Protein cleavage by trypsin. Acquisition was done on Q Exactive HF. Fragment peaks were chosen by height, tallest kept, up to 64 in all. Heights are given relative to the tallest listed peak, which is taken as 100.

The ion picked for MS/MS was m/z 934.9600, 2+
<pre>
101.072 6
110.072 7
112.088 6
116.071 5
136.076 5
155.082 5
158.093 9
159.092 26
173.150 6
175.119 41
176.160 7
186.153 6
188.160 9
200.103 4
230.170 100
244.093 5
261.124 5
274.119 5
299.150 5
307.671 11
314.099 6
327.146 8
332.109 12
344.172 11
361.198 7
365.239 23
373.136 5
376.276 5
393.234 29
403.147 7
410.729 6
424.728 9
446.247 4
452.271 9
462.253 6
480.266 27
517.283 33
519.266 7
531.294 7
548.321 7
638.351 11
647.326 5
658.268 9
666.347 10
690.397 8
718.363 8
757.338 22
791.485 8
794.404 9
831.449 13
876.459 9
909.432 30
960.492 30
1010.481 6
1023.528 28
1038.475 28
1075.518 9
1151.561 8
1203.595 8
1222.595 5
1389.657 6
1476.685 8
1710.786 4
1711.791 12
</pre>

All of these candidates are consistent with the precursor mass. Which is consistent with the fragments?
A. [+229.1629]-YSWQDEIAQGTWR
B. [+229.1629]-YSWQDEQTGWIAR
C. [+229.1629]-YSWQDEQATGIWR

A, peptide [+229.1629]-YSWQDEIAQGTWR. Matched b and y ions stand at 18 for A, 13 for B and 15 for C.

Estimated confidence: very high, 99%
Fragment ions: 101.072 = imm. Q; 112.088 = imm. R-NH3; 136.076 = imm. Y; 158.093 = y1-NH3; 159.092 = imm. W; 175.119 = y1; 200.103 = internal-AQ; 230.170 = cleaved tag; 244.093 = internal-QD; 274.119 = internal-SW; 344.172 = y2-NH3; 361.198 = y2; 365.239 = a1; 373.136 = internal-QDE; 393.234 = b1; 452.271 = a2; 480.266 = b2; 519.266 = y4; 638.351 = a3; 647.326 = y5; 666.347 = b3; 718.363 = y6; 794.404 = b4; 831.449 = y7; 909.432 = b5; 960.492 = y8; 1010.481 = a6; 1038.475 = b6; 1075.518 = y9; 1151.561 = b7; 1222.595 = b8; 1389.657 = y11; 1476.685 = y12